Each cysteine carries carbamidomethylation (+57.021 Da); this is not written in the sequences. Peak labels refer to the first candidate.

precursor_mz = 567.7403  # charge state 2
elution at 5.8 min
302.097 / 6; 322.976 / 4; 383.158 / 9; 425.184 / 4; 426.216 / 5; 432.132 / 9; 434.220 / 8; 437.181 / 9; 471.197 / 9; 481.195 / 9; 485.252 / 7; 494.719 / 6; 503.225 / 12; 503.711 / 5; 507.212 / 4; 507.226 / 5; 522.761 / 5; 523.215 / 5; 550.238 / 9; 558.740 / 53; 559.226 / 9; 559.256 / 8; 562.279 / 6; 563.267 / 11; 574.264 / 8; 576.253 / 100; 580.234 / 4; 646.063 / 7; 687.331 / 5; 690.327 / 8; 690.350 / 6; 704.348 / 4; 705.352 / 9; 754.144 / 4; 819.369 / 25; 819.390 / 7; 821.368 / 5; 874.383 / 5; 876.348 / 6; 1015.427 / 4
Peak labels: 576.253 is y5+, 704.348 is y6+ +K, 819.369 is y7+ +D, 503.225 is y9++ +GE, 559.226 is b5+, 687.331 is y6-NH3+, 494.719 is y9-NH3++, 558.740 is precursor-H2O++, 302.097 is internal-GED
Plausible peptides:
1. EGEDKPCSGR (prob. 0.90)
Backbone bonds with an ion: 4 of 9
Organism: Homo sapiens
Order taken from the database: G2-E3, P6-R10

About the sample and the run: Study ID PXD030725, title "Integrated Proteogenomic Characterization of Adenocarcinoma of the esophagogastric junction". The sample originates from Homo sapiens. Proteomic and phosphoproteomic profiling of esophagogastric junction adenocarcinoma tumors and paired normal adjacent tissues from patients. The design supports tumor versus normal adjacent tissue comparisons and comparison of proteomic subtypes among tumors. Digestion protease: trypsin. Data were collected on autoflex.